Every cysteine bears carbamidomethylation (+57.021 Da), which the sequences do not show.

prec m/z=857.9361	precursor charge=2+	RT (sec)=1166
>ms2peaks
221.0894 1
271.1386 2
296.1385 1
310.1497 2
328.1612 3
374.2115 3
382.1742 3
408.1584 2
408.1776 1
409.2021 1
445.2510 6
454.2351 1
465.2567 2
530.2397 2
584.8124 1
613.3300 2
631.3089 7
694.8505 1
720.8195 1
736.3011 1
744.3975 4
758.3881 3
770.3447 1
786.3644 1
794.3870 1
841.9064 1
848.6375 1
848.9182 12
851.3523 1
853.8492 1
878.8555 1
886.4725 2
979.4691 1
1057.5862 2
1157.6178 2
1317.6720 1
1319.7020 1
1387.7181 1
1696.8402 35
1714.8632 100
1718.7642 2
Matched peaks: 374.2115 (y3); 445.2510 (y4); 465.2567 (y8++); 1057.5862 (y9); 1387.7181 (y12); 758.3881 (y13++); 328.1612 (b3); 530.2397 (b5); 786.3644 (b7); 584.8124 (y10-NH3++); 310.1497 (b3-H2O); 382.1742 (b4-NH3); 848.9182 (p-H2O++); 1714.8632 (p)
Putative peptide: QAQAMQQKLQDAQAR
Estimated probability: 99%
Not ruled out: nothing close
Mods: none
Elemental formula: C69H119N25O24S
Calculated monoisotopic mass: 1713.8581 Da
Precursor error: -0.2 ppm
Share of listed intensity explained: 64%
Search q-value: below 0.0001

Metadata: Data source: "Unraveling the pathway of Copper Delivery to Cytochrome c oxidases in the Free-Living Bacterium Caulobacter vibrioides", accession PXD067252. Sample organism: Caulobacter vibrioides NA1000. Enzymatic digestion was performed using trypsin. Which instrument? timsTOF Pro.